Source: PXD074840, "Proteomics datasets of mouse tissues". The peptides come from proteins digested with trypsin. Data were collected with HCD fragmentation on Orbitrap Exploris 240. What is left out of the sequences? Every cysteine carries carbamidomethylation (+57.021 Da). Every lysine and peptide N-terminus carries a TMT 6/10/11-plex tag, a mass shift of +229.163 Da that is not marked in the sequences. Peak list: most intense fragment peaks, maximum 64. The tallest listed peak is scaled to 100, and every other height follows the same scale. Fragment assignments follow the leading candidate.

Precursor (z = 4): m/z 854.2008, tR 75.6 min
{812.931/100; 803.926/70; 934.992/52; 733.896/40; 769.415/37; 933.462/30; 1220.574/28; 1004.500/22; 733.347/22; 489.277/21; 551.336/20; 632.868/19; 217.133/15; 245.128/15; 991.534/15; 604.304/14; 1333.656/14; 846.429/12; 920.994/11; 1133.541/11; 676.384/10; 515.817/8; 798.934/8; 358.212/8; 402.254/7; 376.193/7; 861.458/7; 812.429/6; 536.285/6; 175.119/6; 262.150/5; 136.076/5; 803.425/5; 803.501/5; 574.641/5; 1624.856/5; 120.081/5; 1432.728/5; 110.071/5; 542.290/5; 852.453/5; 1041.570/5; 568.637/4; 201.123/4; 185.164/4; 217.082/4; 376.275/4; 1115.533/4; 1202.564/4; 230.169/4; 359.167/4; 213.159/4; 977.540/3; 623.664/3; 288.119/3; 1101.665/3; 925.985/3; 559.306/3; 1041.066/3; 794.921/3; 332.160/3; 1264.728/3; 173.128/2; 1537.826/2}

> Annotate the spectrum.
y1: 175.119
y2: 262.150
y3: 376.193
y4: 489.277
y5: 604.304
y6: 733.347
y7: 846.429
y8: 933.462
y9: 1004.500
y10: 1133.541
y11: 1220.574
y12: 1333.656
y13: 1432.728
b3: 803.501
b3^2+: 402.254
b5^2+: 515.817
b6: 1101.665
b6^2+: 551.336
b7: 1264.728
b7^2+: 632.868
b8^2+: 676.384
b9^2+: 733.896
b10: 1537.826
b10^2+: 769.415
b11: 1624.856
b11^2+: 812.931
b12^2+: 861.458
b13^2+: 934.992
b14^2+: 991.534
b15^2+: 1041.066
y3-NH3: 359.167
y10-H2O: 1115.533
y11-H2O: 1202.564
b11-H2O^2+: 803.926
b12-H2O^2+: 852.453
b13-H2O^2+: 925.985
int. LS-CO: 173.128
int. LV-CO: 185.164
int. LS: 201.123
int. LV: 213.159
int. SE: 217.082
int. PF-CO: 217.133
int. PF: 245.128
int. SEA: 288.119
int. SPF: 332.160
int. PFL: 358.212
imm. F: 120.081
imm. Y: 136.076
whole tag: 230.169
b15^2+ iso1: 1041.570

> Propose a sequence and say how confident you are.
* TKDQVAYSDASPFLVLSEASLEDLNSR (confidence 0.99)